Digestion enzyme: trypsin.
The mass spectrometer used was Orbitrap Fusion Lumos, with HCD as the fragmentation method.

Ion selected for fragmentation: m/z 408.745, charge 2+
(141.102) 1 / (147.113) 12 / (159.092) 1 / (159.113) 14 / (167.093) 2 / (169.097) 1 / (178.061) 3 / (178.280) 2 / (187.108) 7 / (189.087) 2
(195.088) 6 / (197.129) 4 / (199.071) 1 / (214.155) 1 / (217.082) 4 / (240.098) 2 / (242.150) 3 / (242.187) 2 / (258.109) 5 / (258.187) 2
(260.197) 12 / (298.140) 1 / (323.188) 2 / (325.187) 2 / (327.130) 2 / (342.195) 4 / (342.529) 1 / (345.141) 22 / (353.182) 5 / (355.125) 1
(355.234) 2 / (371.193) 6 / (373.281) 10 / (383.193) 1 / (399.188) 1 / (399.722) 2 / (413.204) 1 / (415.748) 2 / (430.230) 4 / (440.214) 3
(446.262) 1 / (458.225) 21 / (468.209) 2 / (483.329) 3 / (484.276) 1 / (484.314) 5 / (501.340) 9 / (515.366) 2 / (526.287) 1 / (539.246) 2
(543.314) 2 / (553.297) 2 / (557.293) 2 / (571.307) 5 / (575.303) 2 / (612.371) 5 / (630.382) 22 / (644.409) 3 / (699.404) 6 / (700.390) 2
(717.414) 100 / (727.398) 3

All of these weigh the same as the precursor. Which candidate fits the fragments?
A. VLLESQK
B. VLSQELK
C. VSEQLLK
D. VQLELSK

Final answer: C, VSEQLLK. Series b and y, matched ions: 2 for A, 4 for B, 8 for C and 2 for D.

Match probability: 99%
Identified fragments: 147.11 y_1, 159.11 a_2, 169.10 b_2-H2O, 187.11 b_2, 189.09 int. SE-CO, 199.07 int. SE-H2O, 214.16 int. QL-CO, 217.08 int. SE, 240.10 int. EQ-H2O, 242.15 int. QL, 242.19 y_2-H2O, 258.11 int. EQ, 260.20 y_2, 298.14 b_3-H2O, 327.13 int. SEQ-H2O, 345.14 int. SEQ, 353.18 int. EQL-H2O, 355.23 int. QLL, 371.19 int. EQL, 373.28 y_3, 458.23 int. SEQL, 483.33 y_4-H2O, 484.28 int. EQLL, 484.31 y_4-NH3, 501.34 y_4, 557.29 b_5, 612.37 y_5-H2O, 630.38 y_5, 699.40 y_6-H2O, 700.39 y_6-NH3, 717.41 y_6